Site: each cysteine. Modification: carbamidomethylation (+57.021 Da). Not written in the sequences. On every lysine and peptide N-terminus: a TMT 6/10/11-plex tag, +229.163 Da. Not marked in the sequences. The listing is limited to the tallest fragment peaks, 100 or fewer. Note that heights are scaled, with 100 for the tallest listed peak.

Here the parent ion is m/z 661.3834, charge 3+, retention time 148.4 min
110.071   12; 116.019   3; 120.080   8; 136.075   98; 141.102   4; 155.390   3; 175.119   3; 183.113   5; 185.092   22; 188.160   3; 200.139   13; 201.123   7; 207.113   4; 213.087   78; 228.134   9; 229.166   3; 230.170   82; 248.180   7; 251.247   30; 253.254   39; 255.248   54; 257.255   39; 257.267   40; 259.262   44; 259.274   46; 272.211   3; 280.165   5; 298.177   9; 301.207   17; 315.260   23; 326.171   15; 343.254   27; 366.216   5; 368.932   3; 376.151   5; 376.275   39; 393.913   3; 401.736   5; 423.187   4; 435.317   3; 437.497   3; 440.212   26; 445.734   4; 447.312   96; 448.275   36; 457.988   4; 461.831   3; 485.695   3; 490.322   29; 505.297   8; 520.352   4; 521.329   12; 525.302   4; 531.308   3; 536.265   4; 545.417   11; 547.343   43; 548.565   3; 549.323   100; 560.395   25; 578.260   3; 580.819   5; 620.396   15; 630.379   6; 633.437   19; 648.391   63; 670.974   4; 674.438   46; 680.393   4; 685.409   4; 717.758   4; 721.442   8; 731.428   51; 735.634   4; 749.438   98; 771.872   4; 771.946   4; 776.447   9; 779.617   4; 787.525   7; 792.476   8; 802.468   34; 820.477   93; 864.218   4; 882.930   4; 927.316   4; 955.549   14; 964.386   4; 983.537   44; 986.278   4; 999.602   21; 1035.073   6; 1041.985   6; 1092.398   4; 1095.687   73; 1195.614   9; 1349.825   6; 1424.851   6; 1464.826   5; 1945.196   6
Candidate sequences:
1. AFTVTAYPDINIAK: 99%
PTMs: only the fixed ones; Chemical formula: C87[13C]8H150N18[15N]2O25; Intensity explained: 62%; Protein match: Vitellogenin (MGAL_10B083961, A0A8B6F3S5); Position in protein: 455-468; Organism: Mytilus galloprovincialis; Cleavage: one end was not made by the enzyme; Order not shown by the fragments: P8-D9
Annotation:
* 549.323 = b3
* 136.075 = imm. Y
* 749.438 = b5
* 447.312 = y2
* 820.477 = b6
* 230.170 = tag ion
* 213.087 = internal PD
* 648.391 = b4
* 731.428 = b5-H2O
* 674.438 = y4
* 983.537 = b7
* 376.275 = y1
* 448.275 = b2
* 802.468 = b6-H2O
* 440.212 = internal PDIN
* 560.395 = y3
* 185.092 = internal PD-CO
* 999.602 = y7
* 301.207 = b1
* 326.171 = internal PDI
* 620.396 = a4
* 955.549 = a7
* 200.139 = internal IN-CO
* 521.329 = a3
* 1195.614 = b9
* 228.134 = internal IN
* 721.442 = a5
* 792.476 = a6
* 120.080 = imm. F
* 201.123 = internal TV
* 787.525 = y5
* 630.379 = b4-H2O
* 183.113 = internal TV-H2O
* 376.151 = internal YPD
* 531.308 = b3-H2O

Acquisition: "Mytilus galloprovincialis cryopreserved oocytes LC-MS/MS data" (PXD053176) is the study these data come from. Source species: Mytilus galloprovincialis. The sample: material: oocytes; multiplexed conditions: seawater control, DMSO 1.5 M, ethylene glycol 1.5 M, each cryoprotectant with flash freezing or monitored slow freezing; fraction: 7. The enzyme used for digestion was trypsin. The mass spectrometer was LTQ Orbitrap Elite.